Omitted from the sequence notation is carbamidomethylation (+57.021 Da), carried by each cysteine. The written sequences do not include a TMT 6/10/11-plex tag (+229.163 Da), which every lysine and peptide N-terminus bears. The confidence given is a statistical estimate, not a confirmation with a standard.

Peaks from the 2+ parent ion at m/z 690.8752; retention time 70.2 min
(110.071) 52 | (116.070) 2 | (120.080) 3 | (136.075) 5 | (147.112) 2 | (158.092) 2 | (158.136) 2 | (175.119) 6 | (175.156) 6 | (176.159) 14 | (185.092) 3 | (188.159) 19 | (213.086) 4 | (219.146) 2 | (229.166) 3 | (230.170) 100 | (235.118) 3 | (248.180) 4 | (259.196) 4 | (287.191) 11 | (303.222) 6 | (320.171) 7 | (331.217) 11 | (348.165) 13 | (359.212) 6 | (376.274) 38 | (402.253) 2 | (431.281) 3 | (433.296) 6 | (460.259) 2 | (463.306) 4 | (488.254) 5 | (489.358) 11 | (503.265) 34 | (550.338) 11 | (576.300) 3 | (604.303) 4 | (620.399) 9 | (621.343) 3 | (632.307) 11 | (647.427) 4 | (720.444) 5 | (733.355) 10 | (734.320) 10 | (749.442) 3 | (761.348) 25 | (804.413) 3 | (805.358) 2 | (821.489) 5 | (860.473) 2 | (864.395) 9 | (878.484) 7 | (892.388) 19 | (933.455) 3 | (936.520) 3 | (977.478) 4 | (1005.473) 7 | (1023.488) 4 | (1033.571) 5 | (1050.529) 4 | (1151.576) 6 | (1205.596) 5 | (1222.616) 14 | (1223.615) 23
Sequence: TGDEEMLK [very high]
Chemical formula: C53[13C]8H103N11[15N]2O20S
Calculated monoisotopic mass: 1379.7372 Da
Precursor error: -1.0 ppm
Intensity explained: 51%
Bonds covered: 6 of 7
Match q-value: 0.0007
Precursor neutral mass: 1379.736 Da
Stretches of unproven order: G2-D3
Explained peaks:
- intact tag, 230.170
- a1, 303.222
- b1, 331.217
- y1, 376.274
- y6-H2O++, 488.254
- y2, 489.358
- b3, 503.265
- y3, 620.399
- b4, 632.307
- a5, 733.355
- y4, 749.442
- b5, 761.348
- y5-H2O, 860.473
- a6, 864.395
- y5, 878.484
- b6, 892.388
- a7, 977.478
- b7, 1005.473
- y7, 1050.529

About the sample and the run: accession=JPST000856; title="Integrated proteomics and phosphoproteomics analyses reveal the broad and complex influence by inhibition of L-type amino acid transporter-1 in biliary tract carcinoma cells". Species sampled: Homo sapiens. Digestion: trypsin. Measurements were performed with Q Exactive as the instrument.